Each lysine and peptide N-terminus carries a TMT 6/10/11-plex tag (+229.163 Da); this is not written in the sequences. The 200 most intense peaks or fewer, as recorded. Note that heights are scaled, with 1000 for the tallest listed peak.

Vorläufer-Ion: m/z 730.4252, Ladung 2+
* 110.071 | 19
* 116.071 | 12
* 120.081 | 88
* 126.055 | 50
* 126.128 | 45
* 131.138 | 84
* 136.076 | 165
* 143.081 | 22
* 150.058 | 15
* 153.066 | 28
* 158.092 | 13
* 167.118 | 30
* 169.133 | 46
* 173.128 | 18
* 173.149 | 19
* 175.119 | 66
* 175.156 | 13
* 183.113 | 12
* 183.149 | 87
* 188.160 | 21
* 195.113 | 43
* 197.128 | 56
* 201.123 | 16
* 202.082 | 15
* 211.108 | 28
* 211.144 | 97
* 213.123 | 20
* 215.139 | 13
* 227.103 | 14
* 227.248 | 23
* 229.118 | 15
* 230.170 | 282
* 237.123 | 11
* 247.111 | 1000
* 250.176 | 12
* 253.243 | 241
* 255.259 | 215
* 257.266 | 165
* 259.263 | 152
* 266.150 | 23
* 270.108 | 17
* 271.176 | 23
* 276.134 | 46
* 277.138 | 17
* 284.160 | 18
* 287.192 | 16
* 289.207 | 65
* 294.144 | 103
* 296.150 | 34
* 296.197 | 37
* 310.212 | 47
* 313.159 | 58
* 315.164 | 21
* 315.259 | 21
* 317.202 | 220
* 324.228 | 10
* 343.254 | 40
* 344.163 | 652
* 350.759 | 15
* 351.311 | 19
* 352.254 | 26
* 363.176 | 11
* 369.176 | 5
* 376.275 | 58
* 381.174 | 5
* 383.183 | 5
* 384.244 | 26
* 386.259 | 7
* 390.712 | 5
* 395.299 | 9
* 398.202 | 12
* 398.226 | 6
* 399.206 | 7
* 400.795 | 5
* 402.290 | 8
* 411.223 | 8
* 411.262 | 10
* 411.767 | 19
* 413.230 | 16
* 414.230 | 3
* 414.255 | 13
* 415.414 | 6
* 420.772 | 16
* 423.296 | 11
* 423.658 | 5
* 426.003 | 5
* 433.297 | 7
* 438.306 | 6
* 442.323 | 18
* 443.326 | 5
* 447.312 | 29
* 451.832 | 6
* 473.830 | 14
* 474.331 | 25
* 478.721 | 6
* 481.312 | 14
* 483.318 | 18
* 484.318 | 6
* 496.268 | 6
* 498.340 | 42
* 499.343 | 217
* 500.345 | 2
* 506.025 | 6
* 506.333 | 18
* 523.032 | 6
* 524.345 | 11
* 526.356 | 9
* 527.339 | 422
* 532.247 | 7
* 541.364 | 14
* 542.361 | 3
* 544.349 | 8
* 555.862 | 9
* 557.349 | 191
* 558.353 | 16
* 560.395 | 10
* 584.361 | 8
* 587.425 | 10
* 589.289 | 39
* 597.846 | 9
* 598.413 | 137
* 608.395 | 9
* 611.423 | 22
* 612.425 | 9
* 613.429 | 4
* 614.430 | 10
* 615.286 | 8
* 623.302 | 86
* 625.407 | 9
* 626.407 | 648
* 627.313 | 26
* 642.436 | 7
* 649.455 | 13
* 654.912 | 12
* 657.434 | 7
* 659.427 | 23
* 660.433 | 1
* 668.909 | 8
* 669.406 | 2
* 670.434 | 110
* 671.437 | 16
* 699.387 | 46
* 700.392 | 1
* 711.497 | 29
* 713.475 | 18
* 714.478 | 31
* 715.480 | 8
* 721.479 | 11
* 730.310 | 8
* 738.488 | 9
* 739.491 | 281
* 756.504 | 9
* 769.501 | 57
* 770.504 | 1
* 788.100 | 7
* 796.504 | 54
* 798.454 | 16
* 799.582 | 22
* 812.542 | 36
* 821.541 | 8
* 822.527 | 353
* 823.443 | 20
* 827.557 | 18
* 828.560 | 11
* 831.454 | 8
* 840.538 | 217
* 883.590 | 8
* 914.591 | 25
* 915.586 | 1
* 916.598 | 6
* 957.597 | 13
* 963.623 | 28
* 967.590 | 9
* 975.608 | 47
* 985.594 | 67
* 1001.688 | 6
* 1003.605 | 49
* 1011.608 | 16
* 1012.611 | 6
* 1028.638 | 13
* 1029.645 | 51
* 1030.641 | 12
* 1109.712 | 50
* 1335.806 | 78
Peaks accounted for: 126.13 [reporter ion]; 131.14 [reporter ion]; 136.08 [immonium Y]; 150.06 [y1]; 167.12 [int. PP-CO]; 183.15 [int. PI-CO]; 195.11 [int. PP]; 197.13 [int. IT-H2O]; 211.14 [int. PI]; 215.14 [int. IT]; 230.17 [tag ion]; 247.11 [y2]; 289.21 [a1]; 310.21 [int. PIV]; 317.20 [b1]; 344.16 [y3]; 386.26 [a2]; 414.26 [b2]; 423.30 [int. PIVI]; 499.34 [a3]; 500.35 [a3 13C]; 524.35 [int. PIVIT]; 527.34 [b3]; 598.41 [a4]; 608.40 [b4-H2O]; 626.41 [b4]; 711.50 [a5]; 721.48 [b5-H2O]; 739.49 [b5]; 812.54 [a6]; 822.53 [b6-H2O]; 840.54 [b6]; 975.61 [a7]; 985.59 [b7-H2O]; 1003.61 [b7]
Putative peptide: SPIVITYLPPM
Confidence: 99%
Alternatives: none found
Precursor mass error: -0.0 ppm
Matched intensity: 59%
Bonds covered: 10 of 10
Protein: Subtilisin-like protease SBT1.3 (KIW84_065493, A0A9D5AAG4)
Species: Pisum sativum

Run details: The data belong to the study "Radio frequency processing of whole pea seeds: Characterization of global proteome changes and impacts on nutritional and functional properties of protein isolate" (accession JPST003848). Material from Lathyrus oleraceus subsp. oleraceus was analysed. Protease used: trypsin. Instrument = Q Exactive.